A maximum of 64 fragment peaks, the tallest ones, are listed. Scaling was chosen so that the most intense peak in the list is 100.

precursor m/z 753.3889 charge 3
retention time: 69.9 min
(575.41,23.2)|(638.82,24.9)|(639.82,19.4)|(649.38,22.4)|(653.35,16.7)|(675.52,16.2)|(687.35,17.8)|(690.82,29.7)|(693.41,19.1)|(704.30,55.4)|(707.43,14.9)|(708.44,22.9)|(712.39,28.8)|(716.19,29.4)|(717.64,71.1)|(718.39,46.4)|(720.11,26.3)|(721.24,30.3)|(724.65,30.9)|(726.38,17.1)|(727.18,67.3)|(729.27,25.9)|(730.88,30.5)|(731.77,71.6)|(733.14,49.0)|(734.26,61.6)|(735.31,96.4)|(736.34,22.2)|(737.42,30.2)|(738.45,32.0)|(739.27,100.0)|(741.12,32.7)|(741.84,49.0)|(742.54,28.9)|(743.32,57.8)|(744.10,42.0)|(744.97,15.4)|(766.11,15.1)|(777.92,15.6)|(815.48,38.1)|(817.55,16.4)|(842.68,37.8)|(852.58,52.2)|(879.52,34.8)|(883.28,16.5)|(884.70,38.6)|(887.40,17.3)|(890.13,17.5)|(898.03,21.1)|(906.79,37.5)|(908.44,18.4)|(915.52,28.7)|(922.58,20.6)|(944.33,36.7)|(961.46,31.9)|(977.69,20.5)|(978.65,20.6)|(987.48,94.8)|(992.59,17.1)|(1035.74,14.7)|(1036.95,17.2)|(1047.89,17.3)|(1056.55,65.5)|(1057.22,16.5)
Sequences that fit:
1. VKLEQQVDDLEGSLEQEK[+43.0058]K: tentative
Precursor neutral mass: 2257.145 Da
Peak identities:
(575.41,23.2) = y(4)|(638.82,24.9) = unassigned|(639.82,19.4) = unassigned|(649.38,22.4) = b(11)++|(653.35,16.7) = unassigned|(675.52,16.2) = unassigned|(687.35,17.8) = y(5)-NH3|(690.82,29.7) = unassigned|(693.41,19.1) = unassigned|(704.30,55.4) = y(5)|(707.43,14.9) = unassigned|(708.44,22.9) = b(6)-H2O or y(12)-H2O++|(712.39,28.8) = unassigned|(716.19,29.4) = unassigned|(717.64,71.1) = y(12)++|(718.39,46.4) = unassigned|(720.11,26.3) = unassigned|(721.24,30.3) = b(13)++|(724.65,30.9) = unassigned|(726.38,17.1) = b(6)|(727.18,67.3) = unassigned|(729.27,25.9) = unassigned|(730.88,30.5) = unassigned|(731.77,71.6) = unassigned|(733.14,49.0) = unassigned|(734.26,61.6) = unassigned|(735.31,96.4) = unassigned|(736.34,22.2) = unassigned|(737.42,30.2) = unassigned|(738.45,32.0) = unassigned|(739.27,100.0) = unassigned|(741.12,32.7) = unassigned|(741.84,49.0) = unassigned|(742.54,28.9) = unassigned|(743.32,57.8) = unassigned|(744.10,42.0) = unassigned|(744.97,15.4) = unassigned|(766.11,15.1) = unassigned|(777.92,15.6) = b(14)++|(815.48,38.1) = unassigned|(817.55,16.4) = y(6)|(842.68,37.8) = b(15)++|(852.58,52.2) = unassigned|(879.52,34.8) = unassigned|(883.28,16.5) = unassigned|(884.70,38.6) = unassigned|(887.40,17.3) = y(7)-NH3|(890.13,17.5) = unassigned|(898.03,21.1) = unassigned|(906.79,37.5) = b(16)++|(908.44,18.4) = unassigned|(915.52,28.7) = unassigned|(922.58,20.6) = b(8)-H2O|(944.33,36.7) = unassigned|(961.46,31.9) = y(8)|(977.69,20.5) = unassigned|(978.65,20.6) = unassigned|(987.48,94.8) = unassigned|(992.59,17.1) = unassigned|(1035.74,14.7) = unassigned|(1036.95,17.2) = unassigned|(1047.89,17.3) = unassigned|(1056.55,65.5) = b(18)++|(1057.22,16.5) = unassigned

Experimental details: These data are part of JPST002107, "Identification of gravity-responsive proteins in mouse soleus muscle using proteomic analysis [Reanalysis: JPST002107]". Sample organism: Mus musculus. Soleus muscle proteins, apparently split into soluble and insoluble fractions, tryptic digestion, LC-MS/MS data-dependent acquisition on LTQ Orbitrap Elite; Mascot search against UniProt, 1% FDR; label-free quantification in Progenesis. Sample conditions: strain: C57BL/6J; material: soleus muscle; treatment: hindlimb unloading. Enzyme used for proteolysis: trypsin. What were the spectra measured on? LTQ Orbitrap Elite. Fragment m/z values are accurate only to about 0.5.